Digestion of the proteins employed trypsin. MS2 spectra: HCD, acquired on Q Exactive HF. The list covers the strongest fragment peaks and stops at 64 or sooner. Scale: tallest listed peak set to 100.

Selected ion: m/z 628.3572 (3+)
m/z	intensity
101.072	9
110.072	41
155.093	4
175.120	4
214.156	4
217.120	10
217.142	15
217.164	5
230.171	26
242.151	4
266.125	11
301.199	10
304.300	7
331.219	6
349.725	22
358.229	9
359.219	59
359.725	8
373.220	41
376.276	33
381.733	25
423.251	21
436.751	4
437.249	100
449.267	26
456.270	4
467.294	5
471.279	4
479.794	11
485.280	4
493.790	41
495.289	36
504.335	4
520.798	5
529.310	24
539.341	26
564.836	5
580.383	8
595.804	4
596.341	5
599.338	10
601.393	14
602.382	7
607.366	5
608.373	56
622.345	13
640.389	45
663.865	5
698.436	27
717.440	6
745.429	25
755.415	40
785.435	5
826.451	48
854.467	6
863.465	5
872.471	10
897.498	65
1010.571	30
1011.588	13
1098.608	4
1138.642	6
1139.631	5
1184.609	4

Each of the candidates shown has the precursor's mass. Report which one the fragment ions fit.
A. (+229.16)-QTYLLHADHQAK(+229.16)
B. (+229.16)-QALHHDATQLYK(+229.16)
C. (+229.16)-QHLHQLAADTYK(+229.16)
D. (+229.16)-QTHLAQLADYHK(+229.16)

C: (+229.16)-QHLHQLAADTYK(+229.16). Compare the matched b and y ions: 3 for A, 3 for B, 17 for C and 3 for D.

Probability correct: 99%
Marked peaks: 437.249 = b5++; 897.498 = y6; 608.373 = b3; 826.451 = y5; 640.389 = y3; 110.072 = imm(H); 373.220 = b4++; 493.790 = b6++; 755.415 = y4; 495.289 = b2; 376.276 = y1; 1010.571 = y7; 539.341 = y2; 230.171 = whole tag; 745.429 = b4; 529.310 = b7++; 622.345 = b9++; 266.125 = HQ internal; 101.072 = imm(Q); 358.229 = b1; 580.383 = a3; 717.440 = a4; 1138.642 = y8; 663.865 = b10-H2O++; 467.294 = a2; 520.798 = b7-NH3++; 242.151 = QL internal; 485.280 = b6-NH3++; 214.156 = QL-CO internal